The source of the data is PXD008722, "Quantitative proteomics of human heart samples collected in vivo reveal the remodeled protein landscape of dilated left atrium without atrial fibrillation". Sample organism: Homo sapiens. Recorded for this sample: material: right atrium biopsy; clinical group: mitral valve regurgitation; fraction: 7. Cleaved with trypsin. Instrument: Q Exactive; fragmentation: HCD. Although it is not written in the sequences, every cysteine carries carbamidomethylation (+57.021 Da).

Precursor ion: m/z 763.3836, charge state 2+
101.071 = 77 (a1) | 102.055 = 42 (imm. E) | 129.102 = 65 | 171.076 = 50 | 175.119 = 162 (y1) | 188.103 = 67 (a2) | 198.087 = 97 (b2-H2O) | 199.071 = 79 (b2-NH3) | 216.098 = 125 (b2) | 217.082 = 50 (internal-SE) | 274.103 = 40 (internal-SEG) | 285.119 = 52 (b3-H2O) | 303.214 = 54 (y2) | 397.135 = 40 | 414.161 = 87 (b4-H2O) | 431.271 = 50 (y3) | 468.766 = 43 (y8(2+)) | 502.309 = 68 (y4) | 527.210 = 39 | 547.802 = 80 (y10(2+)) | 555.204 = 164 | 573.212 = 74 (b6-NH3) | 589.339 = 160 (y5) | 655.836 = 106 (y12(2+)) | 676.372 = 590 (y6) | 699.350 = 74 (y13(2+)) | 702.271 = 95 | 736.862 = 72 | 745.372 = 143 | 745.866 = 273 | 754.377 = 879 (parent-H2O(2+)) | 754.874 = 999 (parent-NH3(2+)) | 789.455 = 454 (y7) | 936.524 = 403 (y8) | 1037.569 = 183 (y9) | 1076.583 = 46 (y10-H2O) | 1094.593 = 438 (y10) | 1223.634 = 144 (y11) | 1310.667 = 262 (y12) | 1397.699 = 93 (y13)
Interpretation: QSSEGTFLSSAQKR
Probability correct: 99%
Mods: none | Calculated monoisotopic mass: 1524.7532 Da | Precursor error: -0.4 ppm | Explained intensity: 87% | Bonds covered: 13 of 13 | Protein: Isoform 5 of TOM1-like protein 2 (TOM1L2, Q6ZVM7-5)